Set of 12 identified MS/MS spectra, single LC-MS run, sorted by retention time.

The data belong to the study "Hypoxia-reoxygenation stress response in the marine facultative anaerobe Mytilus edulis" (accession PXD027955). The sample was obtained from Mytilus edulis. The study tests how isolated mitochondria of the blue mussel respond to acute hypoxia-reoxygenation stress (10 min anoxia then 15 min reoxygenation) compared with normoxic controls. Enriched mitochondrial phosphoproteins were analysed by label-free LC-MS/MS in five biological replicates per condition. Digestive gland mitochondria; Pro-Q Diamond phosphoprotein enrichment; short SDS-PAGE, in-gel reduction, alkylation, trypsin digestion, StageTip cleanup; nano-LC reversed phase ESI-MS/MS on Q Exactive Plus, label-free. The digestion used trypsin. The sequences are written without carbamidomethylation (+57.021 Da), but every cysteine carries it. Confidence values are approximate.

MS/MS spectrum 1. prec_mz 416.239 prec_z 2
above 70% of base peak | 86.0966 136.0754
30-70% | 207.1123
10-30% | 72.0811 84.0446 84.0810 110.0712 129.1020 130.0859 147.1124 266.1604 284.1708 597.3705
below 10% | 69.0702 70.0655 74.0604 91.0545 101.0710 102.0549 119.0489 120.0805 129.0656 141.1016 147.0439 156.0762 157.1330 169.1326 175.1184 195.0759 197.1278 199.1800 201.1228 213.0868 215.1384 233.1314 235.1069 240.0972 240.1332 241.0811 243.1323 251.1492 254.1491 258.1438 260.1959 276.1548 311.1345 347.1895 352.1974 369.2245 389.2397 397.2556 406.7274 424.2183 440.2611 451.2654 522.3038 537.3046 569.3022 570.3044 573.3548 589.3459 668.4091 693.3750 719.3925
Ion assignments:
147.1124,y1
284.1708,y2
397.2556,y3
597.3705,y5
668.4091,y6
235.1069,b2
129.1020,y1-H2O
130.0859,y1-NH3
266.1604,y2-H2O
207.1123,a2
201.1228,int(SL)
251.1492,int(IH)
451.2654,int(SLIH)
84.0810,K-NH3 immonium
86.0966,L/I immonium
110.0712,H immonium
136.0754,Y immonium
Peptide matches:
1) YASLIHK (high)
Monoisotopic mass: 830.4650 Da
Cleavages seen: 5 of 6
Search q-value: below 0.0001
Measured neutral mass: 830.463 Da
Residues the ladder does not order: S3-L4

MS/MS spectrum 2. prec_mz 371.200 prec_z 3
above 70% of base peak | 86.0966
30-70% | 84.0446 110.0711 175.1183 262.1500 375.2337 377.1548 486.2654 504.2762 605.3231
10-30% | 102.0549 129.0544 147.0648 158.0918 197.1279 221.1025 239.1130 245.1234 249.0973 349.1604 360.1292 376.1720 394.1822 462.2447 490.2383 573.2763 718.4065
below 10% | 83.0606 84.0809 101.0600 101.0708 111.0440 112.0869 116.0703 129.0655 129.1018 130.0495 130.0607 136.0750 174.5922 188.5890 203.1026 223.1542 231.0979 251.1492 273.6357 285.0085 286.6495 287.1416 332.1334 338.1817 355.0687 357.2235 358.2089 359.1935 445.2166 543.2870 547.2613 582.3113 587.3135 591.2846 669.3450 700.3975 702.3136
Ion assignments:
175.1183,y1
262.1500,y2
375.2337,y3
504.2762,y4
605.3231,y5
718.4065,y6
394.1822,b3
158.0918,y1-NH3
245.1234,y2-NH3
357.2235,y3-H2O
358.2089,y3-NH3
486.2654,y4-H2O
587.3135,y5-H2O
700.3975,y6-H2O
239.1130,b2-H2O
376.1720,b3-H2O
377.1548,b3-NH3
188.5890,b3-H2O^2+
490.2383,b4-NH3
591.2846,b5-NH3
101.0708,a1
203.1026,int(TE-CO)
223.1542,int(HL-CO)
231.0979,int(TE)
251.1492,int(HL)
84.0446,E-H2O immonium
86.0966,L/I immonium
102.0549,E immonium
110.0711,H immonium
112.0869,R-NH3 immonium
Peptide matches:
1) QQHLTELSR (high)
Monoisotopic mass: 1110.5782 Da
Cleavages seen: 6 of 8
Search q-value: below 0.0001
Source protein: Septin (MEDL_22122, A0A8S3RF37)
Protein's organism: Mytilus edulis
Measured neutral mass: 1110.578 Da
Residues the ladder does not order: Q1-H3

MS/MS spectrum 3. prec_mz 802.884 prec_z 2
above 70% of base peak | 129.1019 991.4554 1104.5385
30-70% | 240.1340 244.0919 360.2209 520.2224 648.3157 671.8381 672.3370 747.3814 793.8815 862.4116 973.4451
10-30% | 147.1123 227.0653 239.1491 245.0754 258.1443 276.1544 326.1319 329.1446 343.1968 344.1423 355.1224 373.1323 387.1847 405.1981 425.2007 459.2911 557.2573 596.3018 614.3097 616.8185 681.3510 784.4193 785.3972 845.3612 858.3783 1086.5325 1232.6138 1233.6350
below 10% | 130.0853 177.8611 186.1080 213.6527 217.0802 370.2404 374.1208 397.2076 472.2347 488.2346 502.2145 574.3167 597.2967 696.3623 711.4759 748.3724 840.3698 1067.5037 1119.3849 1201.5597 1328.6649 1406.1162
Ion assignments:
147.1123,y1
276.1544,y2
405.1981,y3
520.2224,y4
648.3157,y5
747.3814,y6
862.4116,y7
991.4554,y8
1104.5385,y9
1232.6138,y10
616.8185,y10^2+
245.0754,b2
373.1323,b3
614.3097,b5
858.3783,b7
129.1019,y1-H2O
130.0853,y1-NH3
258.1443,y2-H2O
387.1847,y3-H2O
502.2145,y4-H2O
973.4451,y8-H2O
1086.5325,y9-H2O
671.8381,y11-H2O^2+
672.3370,y11-NH3^2+
227.0653,b2-H2O
355.1224,b3-H2O
596.3018,b5-H2O
840.3698,b7-H2O
217.0802,a2
793.8815,parent-H2O^2+
244.0919,int(DQ)
326.1319,int(EDV-H2O)
343.1968,int(DVK)
344.1423,int(EDV)
370.2404,int(QKI)
472.2347,int(EDVK)
Peptide matches:
1) EDQKIEDVKDEEK (high)
Monoisotopic mass: 1603.7577 Da
Cleavages seen: 11 of 12
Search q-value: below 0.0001
Source protein: NAD-dependent epimerase/dehydratase domain-containing protein (MEDL_32712, A0A8S3SEA7)
Protein's organism: Mytilus edulis
Measured neutral mass: 1603.753 Da
Residues the ladder does not order: E1-D2

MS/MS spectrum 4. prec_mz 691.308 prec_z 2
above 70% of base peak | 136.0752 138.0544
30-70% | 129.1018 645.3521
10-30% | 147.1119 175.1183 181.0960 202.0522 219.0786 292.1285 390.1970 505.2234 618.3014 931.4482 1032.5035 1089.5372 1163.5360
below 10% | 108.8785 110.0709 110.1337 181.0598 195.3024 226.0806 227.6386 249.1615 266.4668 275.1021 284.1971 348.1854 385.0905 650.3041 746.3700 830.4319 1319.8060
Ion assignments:
147.1119,y1
390.1970,y3
505.2234,y4
618.3014,y5
746.3700,y6
931.4482,y8
1032.5035,y9
1163.5360,y10
219.0786,b2
129.1018,y1-H2O
Peptide matches:
1) AM(+15.99)MTNAQLDNEK (high)
Monoisotopic mass: 1380.6014 Da
Cleavages seen: 8 of 11
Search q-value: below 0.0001
Source protein: Leucine-rich repeat flightless-interacting protein 2 (MEDL_53540, A0A8S3U5X9)
Protein's organism: Mytilus edulis
Measured neutral mass: 1380.601 Da
Residues the ladder does not order: A1-M2, N5-A6, N10-E11

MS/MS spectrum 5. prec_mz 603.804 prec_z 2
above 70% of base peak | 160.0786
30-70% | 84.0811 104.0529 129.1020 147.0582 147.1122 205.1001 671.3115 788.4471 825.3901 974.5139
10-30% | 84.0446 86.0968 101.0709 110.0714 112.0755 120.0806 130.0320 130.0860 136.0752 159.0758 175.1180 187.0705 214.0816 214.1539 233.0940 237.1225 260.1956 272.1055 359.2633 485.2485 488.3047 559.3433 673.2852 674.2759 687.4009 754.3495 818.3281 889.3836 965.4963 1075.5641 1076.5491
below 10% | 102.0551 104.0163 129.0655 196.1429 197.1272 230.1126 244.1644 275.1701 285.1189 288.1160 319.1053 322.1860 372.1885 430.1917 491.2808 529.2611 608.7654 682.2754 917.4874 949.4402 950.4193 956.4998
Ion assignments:
147.1122,y1
260.1956,y2
359.2633,y3
488.3047,y4
559.3433,y5
687.4009,y6
788.4471,y7
917.4874,y8
974.5139,y9
1075.5641,y10
233.0940,b2
129.1020,y1-H2O
130.0860,y1-NH3
956.4998,y9-H2O
272.1055,b3-H2O
205.1001,a2
288.1160,int(TGE)
430.1917,int(ETQA)
84.0446,E-H2O immonium
84.0811,K-NH3 immonium
86.0968,L/I immonium
101.0709,Q immonium
102.0551,E immonium
104.0529,M immonium
Peptide matches:
1) MTGETQAEVLK (high)
Monoisotopic mass: 1205.5962 Da
Cleavages seen: 10 of 10
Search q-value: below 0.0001
Source protein: LRRC16 (MEDL_34273, A0A8S3SGV3)
Protein's organism: Mytilus edulis
Measured neutral mass: 1205.593 Da
Residues the ladder does not order: none

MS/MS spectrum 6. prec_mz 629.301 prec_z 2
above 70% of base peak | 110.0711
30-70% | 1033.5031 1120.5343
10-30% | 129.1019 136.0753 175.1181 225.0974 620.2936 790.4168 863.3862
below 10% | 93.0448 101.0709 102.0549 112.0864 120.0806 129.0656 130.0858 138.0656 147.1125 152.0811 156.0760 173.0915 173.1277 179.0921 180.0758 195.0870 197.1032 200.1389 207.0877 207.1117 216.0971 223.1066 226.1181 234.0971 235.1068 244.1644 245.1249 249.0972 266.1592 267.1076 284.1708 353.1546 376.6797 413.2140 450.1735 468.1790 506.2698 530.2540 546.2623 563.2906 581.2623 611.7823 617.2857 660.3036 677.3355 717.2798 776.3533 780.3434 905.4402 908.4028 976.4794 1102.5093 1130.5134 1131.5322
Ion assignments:
175.1181,y1
506.2698,y4
563.2906,y5
677.3355,y6
790.4168,y7
905.4402,y8
976.4794,y9
1033.5031,y10
1120.5343,y11
225.0974,b2
353.1546,b4
468.1790,b5
581.2623,b6
245.1249,y2-NH3
546.2623,y5-NH3
660.3036,y6-NH3
207.0877,b2-H2O
450.1735,b5-H2O
197.1032,a2
620.2936,parent-H2O^2+
101.0709,int(GA-CO)
129.0656,int(GA)
207.1117,int(FS-CO)
216.0971,int(SGA)
235.1068,int(FS)
110.0711,H immonium
112.0864,R-NH3 immonium
120.0806,F immonium
Peptide matches:
1) HSGADLNGPFSR (high)
Monoisotopic mass: 1256.5898 Da
Cleavages seen: 9 of 11
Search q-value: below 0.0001
Measured neutral mass: 1256.587 Da
Residues the ladder does not order: P9-S11

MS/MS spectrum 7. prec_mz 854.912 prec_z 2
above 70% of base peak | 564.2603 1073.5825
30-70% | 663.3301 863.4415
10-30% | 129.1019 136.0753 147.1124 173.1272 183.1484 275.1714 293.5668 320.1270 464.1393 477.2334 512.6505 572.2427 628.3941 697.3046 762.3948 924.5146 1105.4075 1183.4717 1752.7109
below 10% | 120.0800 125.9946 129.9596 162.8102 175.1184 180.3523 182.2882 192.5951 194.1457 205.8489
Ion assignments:
147.1124,y1
275.1714,y3
477.2334,y5
564.2603,y6
663.3301,y7
762.3948,y8
863.4415,y9
1073.5825,y11
320.1270,b3
129.1019,y1-H2O
Peptide matches:
1) ATM(+15.99)SNDPITVVSSDGAK (fairly high)
Monoisotopic mass: 1707.7985 Da
Cleavages seen: 9 of 16
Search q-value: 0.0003
Measured neutral mass: 1707.809 Da
Residues the ladder does not order: A1-M3, S4-D6, P7-I8, S13-D14, G15-A16

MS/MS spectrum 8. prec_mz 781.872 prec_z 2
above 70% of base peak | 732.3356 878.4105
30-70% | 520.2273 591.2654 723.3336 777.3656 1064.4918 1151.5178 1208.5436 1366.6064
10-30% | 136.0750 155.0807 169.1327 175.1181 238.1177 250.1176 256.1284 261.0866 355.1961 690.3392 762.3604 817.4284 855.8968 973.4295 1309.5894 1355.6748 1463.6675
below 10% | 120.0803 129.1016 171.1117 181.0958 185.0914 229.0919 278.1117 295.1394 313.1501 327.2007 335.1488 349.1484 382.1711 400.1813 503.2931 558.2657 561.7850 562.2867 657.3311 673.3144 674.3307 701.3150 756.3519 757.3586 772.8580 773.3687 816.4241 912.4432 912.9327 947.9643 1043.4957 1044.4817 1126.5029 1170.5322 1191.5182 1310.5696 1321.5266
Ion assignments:
175.1181,y1
335.1488,y2
520.2273,y4
591.2654,y5
690.3392,y6
777.3656,y7
878.4105,y8
1064.4918,y9
1151.5178,y10
1208.5436,y11
1309.5894,y12
1366.6064,y13
1463.6675,y14
732.3356,y14^2+
355.1961,b4
1191.5182,y11-NH3
723.3336,y14-H2O^2+
169.1327,a2
327.2007,a4
772.8580,parent-H2O^2+
155.0807,int(PG)
171.1117,int(VA)
238.1177,int(PGT-H2O)
256.1284,int(PGT)
313.1501,int(PGTG)
400.1813,int(PGTGS)
Peptide matches:
1) VPGTGSWTSVAGQCR (high)
Monoisotopic mass: 1561.7307 Da
Cleavages seen: 13 of 14
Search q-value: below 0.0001
Source protein: ABCA5 (MEDL_57467, A0A8S3UP62)
Protein's organism: Mytilus edulis
Measured neutral mass: 1561.729 Da
Residues the ladder does not order: G12-Q13

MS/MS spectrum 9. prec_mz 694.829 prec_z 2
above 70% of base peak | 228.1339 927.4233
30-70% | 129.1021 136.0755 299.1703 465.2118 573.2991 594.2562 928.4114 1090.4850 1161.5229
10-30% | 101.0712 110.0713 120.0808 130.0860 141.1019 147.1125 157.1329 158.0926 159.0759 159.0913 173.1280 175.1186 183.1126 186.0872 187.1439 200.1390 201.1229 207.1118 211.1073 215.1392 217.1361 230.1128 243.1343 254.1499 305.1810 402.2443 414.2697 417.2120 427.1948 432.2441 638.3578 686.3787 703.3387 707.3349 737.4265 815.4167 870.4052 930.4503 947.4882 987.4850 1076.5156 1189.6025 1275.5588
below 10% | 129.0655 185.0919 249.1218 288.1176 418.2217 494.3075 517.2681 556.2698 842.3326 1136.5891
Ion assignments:
147.1125,y1
305.1810,y3
465.2118,y4
594.2562,y5
707.3349,y6
870.4052,y7
927.4233,y8
1090.4850,y9
1161.5229,y10
1275.5588,y11
228.1339,b2
299.1703,b3
129.1021,y1-H2O
130.0860,y1-NH3
201.1229,y2-NH3
427.1948,y7-NH3^2+
211.1073,b2-NH3
200.1390,a2
158.0926,int(NA-CO)
159.0759,int(SA)
186.0872,int(NA)
215.1392,int(LE-CO)
243.1343,int(LE)
136.0755,Y immonium
Peptide matches:
1) INAYGYLECSAK (high)
Monoisotopic mass: 1387.6442 Da
Cleavages seen: 10 of 11
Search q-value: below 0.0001
Source protein: RHOA (MEDL_52839, A0A8S3U317)
Protein's organism: Mytilus edulis
Measured neutral mass: 1387.643 Da
Residues the ladder does not order: S10-A11

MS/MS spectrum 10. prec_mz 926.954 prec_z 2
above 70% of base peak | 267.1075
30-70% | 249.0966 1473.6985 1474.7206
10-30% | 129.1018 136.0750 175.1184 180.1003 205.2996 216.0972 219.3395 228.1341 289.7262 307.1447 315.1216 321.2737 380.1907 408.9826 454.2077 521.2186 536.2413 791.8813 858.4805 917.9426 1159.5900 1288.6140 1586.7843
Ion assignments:
175.1184,y1
858.4805,y8
1159.5900,y10
1288.6140,y11
1473.6985,y13
1586.7843,y14
267.1075,b2
380.1907,b3
249.0966,b2-H2O
917.9426,parent-H2O^2+
216.0972,int(NT)
Peptide matches:
1) EHIGQEWDQAVNTAVR (fairly high)
Monoisotopic mass: 1851.8864 Da
Cleavages seen: 6 of 15
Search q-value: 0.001
Measured neutral mass: 1851.893 Da
Residues the ladder does not order: E1-H2, G4-Q5, W7-D8, Q9-V15

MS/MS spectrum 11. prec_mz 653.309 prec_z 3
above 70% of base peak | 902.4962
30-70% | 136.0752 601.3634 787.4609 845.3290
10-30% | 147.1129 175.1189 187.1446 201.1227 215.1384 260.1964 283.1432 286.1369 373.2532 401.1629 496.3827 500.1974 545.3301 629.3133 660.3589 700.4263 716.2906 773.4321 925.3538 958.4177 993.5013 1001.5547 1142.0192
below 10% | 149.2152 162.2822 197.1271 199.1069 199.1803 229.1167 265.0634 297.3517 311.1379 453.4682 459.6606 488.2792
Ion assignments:
147.1129,y1
260.1964,y2
545.3301,y5
660.3589,y6
773.4321,y7
311.1379,b2
925.3538,b8
283.1432,a2
286.1369,int(IDG)
401.1629,int(DGID)
500.1974,int(PESGE)
136.0752,Y immonium
Peptide matches:
1) FYDPESGEIM(+15.99)IDGIDIK (fairly high)
Monoisotopic mass: 1956.9027 Da
Cleavages seen: 7 of 16
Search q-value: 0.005
Measured neutral mass: 1956.905 Da
Residues the ladder does not order: F1-Y2, D3-E8, I9-M10, G13-D15

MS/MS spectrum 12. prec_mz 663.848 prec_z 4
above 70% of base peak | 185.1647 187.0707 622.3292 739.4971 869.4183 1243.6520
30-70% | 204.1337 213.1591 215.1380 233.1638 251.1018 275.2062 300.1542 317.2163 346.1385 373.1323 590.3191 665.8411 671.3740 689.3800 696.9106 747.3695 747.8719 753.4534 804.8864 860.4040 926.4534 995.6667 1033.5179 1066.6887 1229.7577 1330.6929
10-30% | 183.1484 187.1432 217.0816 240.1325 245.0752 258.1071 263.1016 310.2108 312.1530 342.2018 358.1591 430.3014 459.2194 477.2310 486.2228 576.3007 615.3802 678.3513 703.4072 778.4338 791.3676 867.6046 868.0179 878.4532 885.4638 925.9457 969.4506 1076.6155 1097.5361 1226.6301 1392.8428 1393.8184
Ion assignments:
275.2062,y2
791.3676,y6
1033.5179,y8
1243.6520,y10
622.3292,y10^2+
1330.6929,y11
665.8411,y11^2+
747.3695,y12^2+
804.8864,y13^2+
869.4183,y14^2+
925.9457,y15^2+
213.1591,b2
689.3800,b6
1226.6301,y10-NH3
860.4040,y14-H2O^2+
671.3740,b6-H2O
185.1647,a2
358.1591,int(LED)
477.2310,int(LFDT)
747.8719,y12^2+ 13C
926.4534,y15^2+ 13C
Peptide matches:
1) IVLFDTLLEDYSPLNKEEEEKK (high)
Monoisotopic mass: 2651.3582 Da
Cleavages seen: 11 of 21
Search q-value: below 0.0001
Source protein: CAAX prenyl protease (MEDL_49156, A0A8S3TYI6)
Protein's organism: Mytilus edulis
Measured neutral mass: 2651.363 Da
Residues the ladder does not order: I1-V2, L3-T6, P13-L14, N15-K16
Probable co-eluting peptide: DAADLLYYAQKPLVIIGK (3+, m/z 664.38): b2 187.0707, y2 204.1337, b3 258.1071, y3 317.2163, b4 373.1323, y4 430.3014, y10 1066.6887, y11 1229.7577